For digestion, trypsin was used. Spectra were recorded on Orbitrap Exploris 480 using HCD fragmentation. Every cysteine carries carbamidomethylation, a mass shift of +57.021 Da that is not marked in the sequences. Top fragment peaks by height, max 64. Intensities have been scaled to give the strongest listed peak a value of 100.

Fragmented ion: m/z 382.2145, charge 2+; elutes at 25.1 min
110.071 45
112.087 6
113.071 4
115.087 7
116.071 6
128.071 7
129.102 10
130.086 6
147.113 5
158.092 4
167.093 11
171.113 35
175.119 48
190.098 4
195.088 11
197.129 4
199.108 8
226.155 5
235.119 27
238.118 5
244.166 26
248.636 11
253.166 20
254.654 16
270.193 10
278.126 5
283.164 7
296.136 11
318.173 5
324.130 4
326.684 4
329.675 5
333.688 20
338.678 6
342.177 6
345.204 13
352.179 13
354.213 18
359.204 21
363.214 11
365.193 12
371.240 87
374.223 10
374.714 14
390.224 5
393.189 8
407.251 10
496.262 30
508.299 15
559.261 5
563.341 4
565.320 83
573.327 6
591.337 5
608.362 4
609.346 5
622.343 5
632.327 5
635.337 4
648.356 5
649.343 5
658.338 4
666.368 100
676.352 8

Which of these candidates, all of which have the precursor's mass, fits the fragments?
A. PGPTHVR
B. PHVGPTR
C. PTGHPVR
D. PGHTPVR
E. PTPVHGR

Selected: C, PTGHPVR. Matched ions (b and y): 4 for A, 4 for B, 10 for C, 6 for D and 6 for E.

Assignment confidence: 98%
Fragment matches:
666.368,y6+
371.240,y3+
565.320,y5+
175.119,y1+
110.071,imm(H)
171.113,a2+
235.119,internal-HP
333.688,y6++
354.213,y3-NH3+
254.654,y4++
508.299,y4+
365.193,a4+
167.093,internal-GH-CO
296.136,internal-TGH
195.088,internal-GH
393.189,b4+
199.108,b2+
283.164,y5++
112.087,imm(R-NH3)
648.356,y6-H2O+
649.343,y6-NH3+
238.118,b3-H2O+
278.126,internal-TGH-H2O
158.092,y1-NH3+
197.129,internal-PV